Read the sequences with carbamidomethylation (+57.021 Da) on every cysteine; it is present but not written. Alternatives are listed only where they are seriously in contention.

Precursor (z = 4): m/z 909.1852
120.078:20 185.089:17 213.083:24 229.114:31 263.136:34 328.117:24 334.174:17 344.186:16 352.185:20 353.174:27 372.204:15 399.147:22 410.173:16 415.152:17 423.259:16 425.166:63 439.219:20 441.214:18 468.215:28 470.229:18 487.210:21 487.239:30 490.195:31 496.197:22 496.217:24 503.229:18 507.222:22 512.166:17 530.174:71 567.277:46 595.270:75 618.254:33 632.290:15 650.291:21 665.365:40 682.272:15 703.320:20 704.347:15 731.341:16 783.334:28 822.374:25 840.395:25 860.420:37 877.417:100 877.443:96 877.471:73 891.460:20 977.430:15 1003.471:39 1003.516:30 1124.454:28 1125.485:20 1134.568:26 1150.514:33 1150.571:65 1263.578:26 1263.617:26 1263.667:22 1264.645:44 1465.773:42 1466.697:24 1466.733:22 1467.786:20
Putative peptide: GTNVMVTHYFLPPDDAVPSDDDLGTVPDYNQLK, probability 90%
Modifications: none; Calculated mass: 3632.6981 Da; Intensity explained: 20%; Bonds covered: 8 of 32; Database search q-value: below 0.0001; Measured neutral mass: 3632.712 Da
Ions assigned:
y_5	665.365
y_7	877.443
y_7²⁺	439.219
y_10	1134.568
b_5	503.229
b_8	840.395
b_9	1003.471
b_10	1150.514
b_11	1263.617
y_7-NH3	860.420
F immonium	120.078

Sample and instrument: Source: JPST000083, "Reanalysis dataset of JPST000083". Species sampled: Homo sapiens. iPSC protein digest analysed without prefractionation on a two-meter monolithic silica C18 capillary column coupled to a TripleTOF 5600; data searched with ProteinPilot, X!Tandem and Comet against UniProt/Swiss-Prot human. Sample details: strain: 414C2 induced pluripotent stem cell line; material: cells. Cleavage enzyme: trypsin. Spectrometer: TripleTOF 5600.